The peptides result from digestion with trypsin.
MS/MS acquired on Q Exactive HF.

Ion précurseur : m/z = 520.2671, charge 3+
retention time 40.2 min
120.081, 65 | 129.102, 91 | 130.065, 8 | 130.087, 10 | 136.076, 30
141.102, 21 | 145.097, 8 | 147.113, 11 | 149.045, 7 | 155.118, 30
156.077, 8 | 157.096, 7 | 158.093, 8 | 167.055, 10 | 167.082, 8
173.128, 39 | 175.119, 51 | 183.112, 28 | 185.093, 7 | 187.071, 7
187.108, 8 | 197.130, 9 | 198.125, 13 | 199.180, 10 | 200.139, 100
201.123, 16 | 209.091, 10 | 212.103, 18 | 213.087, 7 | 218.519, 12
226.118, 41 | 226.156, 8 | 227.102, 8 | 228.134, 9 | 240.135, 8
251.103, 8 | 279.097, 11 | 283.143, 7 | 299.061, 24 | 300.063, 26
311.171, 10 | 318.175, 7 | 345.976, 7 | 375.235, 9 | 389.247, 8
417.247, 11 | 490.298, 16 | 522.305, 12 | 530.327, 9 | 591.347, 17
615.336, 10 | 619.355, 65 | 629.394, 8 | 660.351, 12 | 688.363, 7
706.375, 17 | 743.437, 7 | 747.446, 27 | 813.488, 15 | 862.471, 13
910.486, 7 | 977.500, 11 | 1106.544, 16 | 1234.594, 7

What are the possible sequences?
NIPQEDDKPFTVR
Probability correct: 0.99

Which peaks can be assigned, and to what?
120.08: immonium F; 158.09: y1-NH3+; 175.12: y1+; 200.14: a2+; 228.13: b2+; 375.24: y3+; 522.31: y4+; 619.36: y5+; 747.45: y6+; 862.47: y7+; 977.50: y8+; 1106.54: y9+; 1234.59: y10+

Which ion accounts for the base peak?
Ion a2+ is the peak at m/z 200.139: the first 2 residues (NI), charge 1+, minus CO.

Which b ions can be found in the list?
b2.